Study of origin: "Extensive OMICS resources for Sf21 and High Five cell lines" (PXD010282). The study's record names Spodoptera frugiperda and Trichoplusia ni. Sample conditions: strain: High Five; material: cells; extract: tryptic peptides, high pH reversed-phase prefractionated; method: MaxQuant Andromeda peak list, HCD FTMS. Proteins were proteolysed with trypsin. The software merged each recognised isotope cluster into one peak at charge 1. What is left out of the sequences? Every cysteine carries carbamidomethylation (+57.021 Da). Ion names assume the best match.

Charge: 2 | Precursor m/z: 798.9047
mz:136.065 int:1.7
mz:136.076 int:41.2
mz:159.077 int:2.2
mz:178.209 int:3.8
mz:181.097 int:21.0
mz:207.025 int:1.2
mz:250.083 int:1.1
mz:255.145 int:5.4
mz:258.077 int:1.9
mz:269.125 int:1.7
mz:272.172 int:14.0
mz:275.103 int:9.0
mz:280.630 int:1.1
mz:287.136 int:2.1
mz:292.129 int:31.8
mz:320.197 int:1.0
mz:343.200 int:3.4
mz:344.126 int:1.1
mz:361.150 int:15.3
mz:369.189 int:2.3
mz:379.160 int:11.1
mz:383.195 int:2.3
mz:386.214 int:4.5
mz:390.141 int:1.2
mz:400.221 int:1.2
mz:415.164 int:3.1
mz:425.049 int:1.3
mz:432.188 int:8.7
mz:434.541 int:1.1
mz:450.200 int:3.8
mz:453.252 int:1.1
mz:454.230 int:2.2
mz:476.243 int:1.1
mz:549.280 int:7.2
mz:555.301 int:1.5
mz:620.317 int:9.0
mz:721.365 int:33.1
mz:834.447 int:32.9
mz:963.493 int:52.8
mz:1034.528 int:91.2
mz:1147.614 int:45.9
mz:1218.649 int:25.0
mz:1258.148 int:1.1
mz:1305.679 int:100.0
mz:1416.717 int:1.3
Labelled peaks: 272.172 y2; 386.214 y3; 549.280 y4; 620.317 y5; 721.365 y6; 834.447 y7; 963.493 y8; 1034.528 y9; 1147.614 y10; 1218.649 y11; 1305.679 y12; 292.129 b2; 379.160 b3; 450.200 b4; 255.145 y2-17; 369.189 y3-17; 1416.717 y13-17; 275.103 b2-17; 361.150 b3-18; 432.188 b4-18; 159.077 SA internal; 269.125 QSA-18 internal; 287.136 QSA internal; 343.200 SALA internal; 400.221 QSAL internal; 136.076 immonium Y
Proposed peptides:
1) YQSALAEITAYNPR: high, 99%
Molecular formula: C71H109N19O23
Intensity explained: 92%
Bond coverage: 11 of 13
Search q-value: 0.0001
Neutral mass: 1595.795 Da